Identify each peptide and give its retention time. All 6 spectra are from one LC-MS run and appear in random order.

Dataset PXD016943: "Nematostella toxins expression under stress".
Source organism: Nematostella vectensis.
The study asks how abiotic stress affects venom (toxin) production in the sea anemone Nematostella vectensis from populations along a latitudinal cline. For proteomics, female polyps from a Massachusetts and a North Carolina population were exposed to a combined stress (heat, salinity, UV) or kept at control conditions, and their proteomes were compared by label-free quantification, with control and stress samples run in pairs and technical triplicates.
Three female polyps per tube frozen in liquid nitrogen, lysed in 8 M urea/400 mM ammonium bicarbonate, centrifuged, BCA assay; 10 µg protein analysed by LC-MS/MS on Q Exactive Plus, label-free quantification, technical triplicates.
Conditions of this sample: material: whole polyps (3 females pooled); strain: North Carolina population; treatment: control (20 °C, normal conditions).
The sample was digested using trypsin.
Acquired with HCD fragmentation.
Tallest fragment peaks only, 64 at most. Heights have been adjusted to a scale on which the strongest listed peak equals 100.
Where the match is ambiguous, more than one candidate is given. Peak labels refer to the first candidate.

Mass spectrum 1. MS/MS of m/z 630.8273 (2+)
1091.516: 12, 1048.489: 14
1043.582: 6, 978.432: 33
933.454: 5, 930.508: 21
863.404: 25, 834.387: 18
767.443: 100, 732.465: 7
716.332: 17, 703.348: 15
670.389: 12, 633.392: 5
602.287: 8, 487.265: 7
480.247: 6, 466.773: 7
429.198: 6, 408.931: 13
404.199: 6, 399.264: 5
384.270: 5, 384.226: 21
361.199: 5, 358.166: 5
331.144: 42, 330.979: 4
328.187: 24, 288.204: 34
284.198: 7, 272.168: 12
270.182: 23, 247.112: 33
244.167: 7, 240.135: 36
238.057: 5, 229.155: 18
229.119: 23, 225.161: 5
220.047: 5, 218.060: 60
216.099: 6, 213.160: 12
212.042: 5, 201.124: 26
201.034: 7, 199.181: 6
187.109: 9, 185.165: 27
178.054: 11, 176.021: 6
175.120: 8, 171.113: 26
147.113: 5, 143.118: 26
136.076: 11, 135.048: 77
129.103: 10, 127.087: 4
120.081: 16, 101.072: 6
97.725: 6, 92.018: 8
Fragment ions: 767.443 is y7 | 218.060 is b2 | 331.144 is b3 | 288.204 is y2 | 930.508 is y8 | 384.226 is y7^2 | 670.389 is y6 | 136.076 is Imm-Y | 175.120 is y1 | 480.247 is int. PPLGD
Peptide candidates:
#1 GC(cam)LYPPLGDIR - 0.99
Elution time: 93.4 minutes

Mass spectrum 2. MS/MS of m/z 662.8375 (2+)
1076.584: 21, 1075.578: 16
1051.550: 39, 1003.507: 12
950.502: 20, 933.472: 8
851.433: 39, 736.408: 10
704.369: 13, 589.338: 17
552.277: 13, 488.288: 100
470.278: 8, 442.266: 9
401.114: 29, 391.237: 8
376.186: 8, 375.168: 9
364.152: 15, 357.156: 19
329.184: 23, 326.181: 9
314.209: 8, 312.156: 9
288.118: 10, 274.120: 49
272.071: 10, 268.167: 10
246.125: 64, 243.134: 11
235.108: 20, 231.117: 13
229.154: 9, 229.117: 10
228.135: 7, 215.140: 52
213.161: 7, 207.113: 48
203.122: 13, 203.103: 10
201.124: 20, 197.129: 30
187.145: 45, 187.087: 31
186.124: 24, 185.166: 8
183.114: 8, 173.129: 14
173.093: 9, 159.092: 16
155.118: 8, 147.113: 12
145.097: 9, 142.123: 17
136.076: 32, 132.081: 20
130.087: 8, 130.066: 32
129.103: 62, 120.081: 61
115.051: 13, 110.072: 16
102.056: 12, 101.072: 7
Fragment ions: 488.288 is y4 | 246.125 is a2 | 129.103 is y1-18 | 120.081 is Imm-F | 274.120 is b2 | 1051.550 is y9 | 851.433 is y7 | 950.502 is y8 | 357.156 is b3-18 | 589.338 is y5 | 159.092 is Imm-W | 364.152 is int. DFT | 147.113 is y1 | 736.408 is y6 | 375.168 is b3 | 391.237 is y3 | 470.278 is y4-18 | 933.472 is y8-17 | 130.087 is y1-17
Peptide candidates:
#1 SWTVDFTPPFK - 0.99
Elution time: 115.3 minutes

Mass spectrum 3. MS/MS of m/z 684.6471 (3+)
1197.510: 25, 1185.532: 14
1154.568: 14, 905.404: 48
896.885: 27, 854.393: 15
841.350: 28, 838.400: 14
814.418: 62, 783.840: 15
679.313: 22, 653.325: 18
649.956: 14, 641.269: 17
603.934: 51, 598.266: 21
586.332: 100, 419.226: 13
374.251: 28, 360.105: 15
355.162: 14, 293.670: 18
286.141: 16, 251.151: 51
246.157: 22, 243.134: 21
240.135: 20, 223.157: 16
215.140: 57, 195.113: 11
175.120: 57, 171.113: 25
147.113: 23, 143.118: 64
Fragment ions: 586.332 is y5 | 814.418 is y7 | 215.140 is a2 | 175.120 is y1 | 603.934 is y15^3 | 905.404 is y15^2 | 374.251 is y3 | 841.350 is y14^2 | 896.885 is y15-17^2 | 246.157 is y2 | 243.134 is b2 | 293.670 is y5^2 | 360.105 is int. DDE | 783.840 is y13^2
Peptide candidates:
#1 LEKDDENSC(cam)FNNPDKAR - 0.99
Elution time: 37.0 minutes

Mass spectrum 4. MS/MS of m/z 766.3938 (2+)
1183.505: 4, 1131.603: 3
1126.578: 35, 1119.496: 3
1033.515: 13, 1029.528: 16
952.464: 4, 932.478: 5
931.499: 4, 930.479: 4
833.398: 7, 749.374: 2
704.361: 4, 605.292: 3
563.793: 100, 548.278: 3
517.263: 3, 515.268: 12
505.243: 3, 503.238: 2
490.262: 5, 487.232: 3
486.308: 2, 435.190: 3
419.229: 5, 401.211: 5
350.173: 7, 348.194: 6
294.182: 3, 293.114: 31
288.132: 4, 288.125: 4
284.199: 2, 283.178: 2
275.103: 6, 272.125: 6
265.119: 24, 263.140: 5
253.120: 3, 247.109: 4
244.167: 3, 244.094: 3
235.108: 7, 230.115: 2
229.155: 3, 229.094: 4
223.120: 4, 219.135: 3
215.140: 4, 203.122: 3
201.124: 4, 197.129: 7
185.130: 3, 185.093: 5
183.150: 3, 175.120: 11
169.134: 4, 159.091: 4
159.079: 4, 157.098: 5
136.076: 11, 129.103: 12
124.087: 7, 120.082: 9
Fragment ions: 563.793 is y10^2 | 1126.578 is y10 | 293.114 is b2 | 265.119 is a2 | 1029.528 is y9 | 515.268 is y9^2 | 136.076 is Imm-Y | 175.120 is y1 | 197.129 is int. PV | 833.398 is y7 | 275.103 is b2-18 | 932.478 is y8 | 490.262 is y4 | 169.134 is int. PV-28 | 201.124 is int. VT | 704.361 is y6 | 605.292 is y5 | 294.182 is int. PPV
Peptide candidates:
#1 EYIPPVEVDVTDR - 0.99
Elution time: 92.9 minutes

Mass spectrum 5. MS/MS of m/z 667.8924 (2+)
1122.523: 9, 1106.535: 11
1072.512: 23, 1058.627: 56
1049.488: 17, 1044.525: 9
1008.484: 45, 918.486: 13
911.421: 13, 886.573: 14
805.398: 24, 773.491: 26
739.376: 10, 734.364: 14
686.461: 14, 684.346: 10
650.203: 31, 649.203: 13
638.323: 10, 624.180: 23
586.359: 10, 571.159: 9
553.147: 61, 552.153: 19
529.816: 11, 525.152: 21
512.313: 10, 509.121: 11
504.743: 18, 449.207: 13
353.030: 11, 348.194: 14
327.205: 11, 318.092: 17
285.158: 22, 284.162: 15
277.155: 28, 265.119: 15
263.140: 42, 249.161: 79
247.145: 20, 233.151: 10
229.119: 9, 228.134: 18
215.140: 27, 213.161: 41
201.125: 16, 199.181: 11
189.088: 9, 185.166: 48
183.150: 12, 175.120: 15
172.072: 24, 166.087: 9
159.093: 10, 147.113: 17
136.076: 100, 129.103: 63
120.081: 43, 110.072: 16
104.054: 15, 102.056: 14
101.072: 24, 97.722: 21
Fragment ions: 136.076 is Imm-Y | 249.161 is a2 | 129.103 is y1-18 | 1058.627 is y11 | 277.155 is b2 | 773.491 is y8 | 147.113 is y1 | 886.573 is y9 | 686.461 is y7 | 449.207 is b4 | 529.816 is y11^2 | 586.359 is y12^2
Peptide candidates:
#1 YLGDLSGGAILKK - 0.99
Elution time: 76.5 minutes

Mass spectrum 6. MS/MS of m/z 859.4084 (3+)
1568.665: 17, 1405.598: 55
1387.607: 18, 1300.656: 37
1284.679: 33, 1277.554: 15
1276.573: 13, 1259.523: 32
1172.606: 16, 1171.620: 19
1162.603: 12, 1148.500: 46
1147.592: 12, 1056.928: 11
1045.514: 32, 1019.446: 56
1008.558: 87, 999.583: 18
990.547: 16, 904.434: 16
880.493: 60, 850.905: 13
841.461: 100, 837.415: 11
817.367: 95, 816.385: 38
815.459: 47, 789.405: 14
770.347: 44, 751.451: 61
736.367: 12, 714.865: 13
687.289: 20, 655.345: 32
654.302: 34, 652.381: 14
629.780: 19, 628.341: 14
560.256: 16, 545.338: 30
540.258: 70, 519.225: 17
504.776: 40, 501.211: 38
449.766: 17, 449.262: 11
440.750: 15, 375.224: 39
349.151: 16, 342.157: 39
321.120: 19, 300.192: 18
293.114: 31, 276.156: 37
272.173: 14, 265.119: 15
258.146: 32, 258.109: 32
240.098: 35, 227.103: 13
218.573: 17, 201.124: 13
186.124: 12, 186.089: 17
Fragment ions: 1008.558 is b9 | 751.451 is b7 | 880.493 is b8 | 1019.446 is y9 | 1405.598 is y12 | 1148.500 is y10 | 504.776 is b9^2 | 375.224 is y3 | 1300.656 is b11 | 276.156 is y2 | 240.098 is int. EQ-18 | 258.109 is int. EQ | 258.146 is y2-18 | 1259.523 is y11-17 | 293.114 is int. YE | 545.338 is y5 | 1171.620 is b10 | 629.780 is y11-18^2 | 300.192 is int. ISV | 1387.607 is y12-18 | 1568.665 is y13 | 904.434 is y8 | 990.547 is b9-18 | 265.119 is int. YE-28 | 440.750 is b8^2 | 789.405 is y7 | 652.381 is b6 | 1276.573 is y11 | 201.124 is int. IS | 714.865 is b12^2
Peptide candidates:
#1 TPRPISVEQYEQEDDEDGLVEK - 0.99
Elution time: 81.3 minutes